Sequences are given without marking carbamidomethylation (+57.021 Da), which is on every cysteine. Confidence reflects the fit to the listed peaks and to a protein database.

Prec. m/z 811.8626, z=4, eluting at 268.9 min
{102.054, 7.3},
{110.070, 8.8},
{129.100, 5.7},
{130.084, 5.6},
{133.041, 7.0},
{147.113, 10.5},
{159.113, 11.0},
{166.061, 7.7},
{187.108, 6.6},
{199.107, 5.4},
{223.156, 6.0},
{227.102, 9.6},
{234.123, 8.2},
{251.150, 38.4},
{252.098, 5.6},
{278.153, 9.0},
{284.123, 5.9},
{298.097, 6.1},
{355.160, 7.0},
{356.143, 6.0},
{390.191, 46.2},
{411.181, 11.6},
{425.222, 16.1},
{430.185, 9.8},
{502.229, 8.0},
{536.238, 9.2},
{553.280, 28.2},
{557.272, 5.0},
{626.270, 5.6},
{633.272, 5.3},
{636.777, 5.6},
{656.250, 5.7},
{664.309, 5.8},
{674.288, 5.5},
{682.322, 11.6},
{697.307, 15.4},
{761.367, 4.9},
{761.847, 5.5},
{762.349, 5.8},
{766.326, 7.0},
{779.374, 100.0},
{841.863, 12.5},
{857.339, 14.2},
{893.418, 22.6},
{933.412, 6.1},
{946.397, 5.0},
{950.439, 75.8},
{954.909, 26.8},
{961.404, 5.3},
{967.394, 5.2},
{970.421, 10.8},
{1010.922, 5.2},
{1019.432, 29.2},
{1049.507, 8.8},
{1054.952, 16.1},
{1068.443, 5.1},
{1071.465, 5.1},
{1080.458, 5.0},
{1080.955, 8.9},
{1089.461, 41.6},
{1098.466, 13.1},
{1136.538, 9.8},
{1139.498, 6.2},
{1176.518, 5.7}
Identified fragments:
147.113  y1 +K
278.153  y2 +M
425.222  y3 +F
553.280  y5 +GA
682.322  y6 +E
779.374  y7 +P
390.191  y7^2
893.418  y8 +N
950.439  y9 +G
1049.507  y10 +V
1136.538  y11 +S
251.150  b2 +LH
411.181  b3 +C
626.270  b5 +NT
697.307  b6 +A
857.339  b7 +C
970.421  b8 +L
1071.465  b9 +T
536.238  b9^2
636.777  b11^2 +NS
761.847  b13^2 +IH
841.863  b14^2 +C
954.909  b16^2 +PE
1019.432  b17^2 +E
1054.952  b18^2 +A
1098.466  b19^2 +S
1176.518  b21^2 +VG
129.100  y1-H2O
130.084  y1-NH3
664.309  y6-H2O
761.367  y7-H2O
762.349  y7-NH3
933.412  y9-NH3
946.397  b16-NH3^2
1010.922  b17-NH3^2
1089.461  b19-H2O^2
223.156  a2
159.113  int(SV-CO)
187.108  int(SV)
199.107  int(PE-CO)
227.102  int(PE)
284.123  int(PEG)
298.097  int(HC)
355.160  int(PEGA)
356.143  int(PEE)
502.229  int(PEGAF)
633.272  int(PEGAFM)
102.054  imm. E
110.070  imm. H
133.041  imm. C(cam)
Interpretation: LHCNTACLTNSIHCPEEASVGNPEGAFMK - near certain
Modifications: only the fixed ones; Calculated mass: 3243.4206 Da; Precursor error: +0.2 ppm; Explained intensity: 89%; Backbone bonds with an ion: 22 of 28; Protein: Leucine-rich repeat-containing protein 37B (LRRC37B, Q96QE4); Residues: 734-762; Precursor neutral mass: 3243.421 Da; Order taken from the database: L1-H2, N4-T5, N10-S11, I12-H13, P15-E16, G25-A26

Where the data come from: Source organism: Homo sapiens. Recorded for this sample: material: ejaculated spermatozoa. The sample was digested using trypsin. Method used for fragmentation: HCD.